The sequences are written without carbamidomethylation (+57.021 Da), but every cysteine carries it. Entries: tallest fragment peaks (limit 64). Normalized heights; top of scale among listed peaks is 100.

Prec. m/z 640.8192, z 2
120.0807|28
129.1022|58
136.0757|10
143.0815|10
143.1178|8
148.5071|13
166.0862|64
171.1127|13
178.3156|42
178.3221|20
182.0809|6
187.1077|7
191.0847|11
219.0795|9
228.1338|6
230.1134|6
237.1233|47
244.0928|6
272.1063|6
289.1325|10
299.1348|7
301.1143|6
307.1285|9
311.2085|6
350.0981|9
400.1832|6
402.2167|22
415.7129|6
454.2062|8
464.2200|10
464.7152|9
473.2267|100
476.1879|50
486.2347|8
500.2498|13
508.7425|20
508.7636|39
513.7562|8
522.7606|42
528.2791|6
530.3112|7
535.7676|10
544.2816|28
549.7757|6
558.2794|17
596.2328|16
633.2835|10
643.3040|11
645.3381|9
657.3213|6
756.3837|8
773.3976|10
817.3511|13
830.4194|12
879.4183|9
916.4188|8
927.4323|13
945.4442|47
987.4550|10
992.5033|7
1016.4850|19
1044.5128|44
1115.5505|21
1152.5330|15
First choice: KCLKDGAGDVAF
Estimated confidence: very strong, 99%
Modified residues: only the fixed ones | Chemical formula: C55H89N15O18S | Theoretical neutral mass: 1279.6231 Da | Precursor error: +0.6 ppm | Species: Homo sapiens | Measured neutral mass: 1279.624 Da
Fragment annotation:
- 166.0862: y1
- 237.1233: y2
- 879.4183: y9
- 992.5033: y10
- 1152.5330: y11
- 289.1325: b2
- 402.2167: b3
- 530.3112: b4
- 645.3381: b5
- 773.3976: b7
- 830.4194: b8
- 415.7129: b8²⁺
- 945.4442: b9
- 473.2267: b9²⁺
- 1044.5128: b10
- 522.7606: b10²⁺
- 1115.5505: b11
- 558.2794: b11²⁺
- 272.1063: b2-NH3
- 927.4323: b9-H2O
- 464.2200: b9-H2O²⁺
- 464.7152: b9-NH3²⁺
- 513.7562: b10-H2O²⁺
- 143.1178: int VA-CO
- 171.1127: int VA
- 244.0928: int DGA
- 301.1143: int DGAG
- 120.0807: imm(F)

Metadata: organism=Homo sapiens. Experimental condition: method: Orbitrap Fusion Lumos, chymotrypsin digest, EThcD. The protein sample was treated with chymotrypsin for digestion. Fragmented using HCD.